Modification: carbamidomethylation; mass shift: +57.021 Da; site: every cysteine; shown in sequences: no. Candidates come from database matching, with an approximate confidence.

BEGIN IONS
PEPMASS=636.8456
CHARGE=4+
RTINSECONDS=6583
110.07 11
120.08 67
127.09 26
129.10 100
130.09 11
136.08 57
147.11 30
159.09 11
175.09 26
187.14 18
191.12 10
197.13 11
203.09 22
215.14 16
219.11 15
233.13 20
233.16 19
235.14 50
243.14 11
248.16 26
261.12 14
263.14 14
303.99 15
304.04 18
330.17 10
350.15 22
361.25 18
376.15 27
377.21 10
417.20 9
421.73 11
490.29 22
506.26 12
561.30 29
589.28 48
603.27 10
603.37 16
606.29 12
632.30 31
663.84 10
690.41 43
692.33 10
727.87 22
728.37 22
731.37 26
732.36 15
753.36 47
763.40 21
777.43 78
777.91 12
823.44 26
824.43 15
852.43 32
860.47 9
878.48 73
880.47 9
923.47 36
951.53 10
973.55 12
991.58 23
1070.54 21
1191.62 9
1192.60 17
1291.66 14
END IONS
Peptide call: YVKDFGIKPYDAGVLTSSLELTK
ID confidence: 0.99
Molecular formula: C118H186N26O36
Bonds covered: 15 of 22
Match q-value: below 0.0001
Protein: Aspartyl/glutamyl-tRNA(Asn/Gln) amidotransferase subunit B (HCBAA847_1920, A0AAI8MP35)
Taxon: Helicobacter cinaedi
Peak annotations:
mz,ion
120.08,imm(F)
129.10,y(1)-H2O
130.09,y(1)-NH3
136.08,imm(Y)
147.11,y(1)
187.14,internal-LT-CO
197.13,internal-LT-H2O
215.14,internal-LT
233.13,internal-PY-CO
235.14,a(2)
243.14,internal-LE
248.16,y(2)
261.12,internal-PY
263.14,b(2)
330.17,internal-SLE
361.25,y(3)
376.15,internal-PYD
417.20,internal-SSLE
490.29,y(4)
506.26,b(4)
603.27,internal-PYDAGV
603.37,y(5)
663.84,b(11)^2
690.41,y(6)
692.33,b(6)-H2O
727.87,b(13)^2
777.43,y(7)
823.44,b(7)
860.47,y(8)-H2O
878.48,y(8)
951.53,b(8)
973.55,y(9)-H2O
991.58,y(9)

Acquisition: Origin (species): Helicobacter cinaedi CCUG 18818 = ATCC BAA-847. Experimental condition: strain: ATCC BAA-847. Proteolysis was carried out with trypsin. Measured on Q Exactive HF.